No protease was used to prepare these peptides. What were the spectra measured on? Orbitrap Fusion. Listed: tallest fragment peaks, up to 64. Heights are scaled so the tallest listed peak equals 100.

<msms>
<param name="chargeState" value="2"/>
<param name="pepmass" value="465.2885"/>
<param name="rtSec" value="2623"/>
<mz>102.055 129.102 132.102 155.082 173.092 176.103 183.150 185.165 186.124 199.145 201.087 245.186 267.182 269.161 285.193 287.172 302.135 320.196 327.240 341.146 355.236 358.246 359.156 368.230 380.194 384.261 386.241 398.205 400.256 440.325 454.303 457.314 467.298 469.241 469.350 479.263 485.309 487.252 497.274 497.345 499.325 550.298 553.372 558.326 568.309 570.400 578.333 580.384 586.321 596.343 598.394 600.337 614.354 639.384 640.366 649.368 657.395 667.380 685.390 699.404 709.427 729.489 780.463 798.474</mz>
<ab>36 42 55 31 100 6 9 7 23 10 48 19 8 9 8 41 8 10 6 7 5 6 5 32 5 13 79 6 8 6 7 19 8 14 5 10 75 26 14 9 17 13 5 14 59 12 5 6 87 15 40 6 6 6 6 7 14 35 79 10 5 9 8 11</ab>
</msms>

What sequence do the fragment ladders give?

The precursor, m/z 465.2885 with charge state 2+, has neutral mass 928.562 Da.

Stepping through the y ions from the C-terminus, beginning from water plus a proton (19.018):
y1 132.102: +113.084 = L/I
y2 245.186: +113.084 = L/I
y? 729.489: +484.303 = a gap of unknown composition
Remaining mass between the last y ion and MH+: 200.08 = perhaps A + E, or C + P (order unknown)

b ladder, read from the N-terminal end, beginning with a proton (1.007):
b2 201.087: +200.080 = perhaps A + E, or C + P (order unknown)
b3 302.135: +101.048 = T
b4 359.156: +57.021 = G
b5 487.252: +128.096 = K
b6 586.321: +99.069 = V
b7 685.390: +99.069 = V
b8 798.474: +113.084 = L/I
Mass difference, last b ion to MH+ minus H2O: 113.09 = L/I

Result: (200.080 Da)TGKVVLL, incomplete where a mass is shown. L is written for L/I.

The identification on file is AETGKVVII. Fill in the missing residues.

AE weighs 200.080, for the gap of 200.080.
The whole peptide comes to 928.559 Da, against 928.562 measured.

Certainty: 0.99
What each peak is: y1 132.102, y2 245.186, y7 729.489, b2 201.087, b3 302.135, b4 359.156, b5 487.252, b6 586.321, b7 685.390, b8 798.474, b4-H2O 341.146, b5-H2O 469.241, b6-H2O 568.309, b7-H2O 667.380, b8-H2O 780.463, a2 173.092, a6 558.326, a7 657.395, internal GK 186.124, internal VV 199.145, internal TGK-H2O 269.161, internal GKV 285.193, internal TGK 287.172, internal KVV 327.240, internal GKVV 384.261, internal TGKV 386.241, internal KVVI 440.325, immonium E 102.055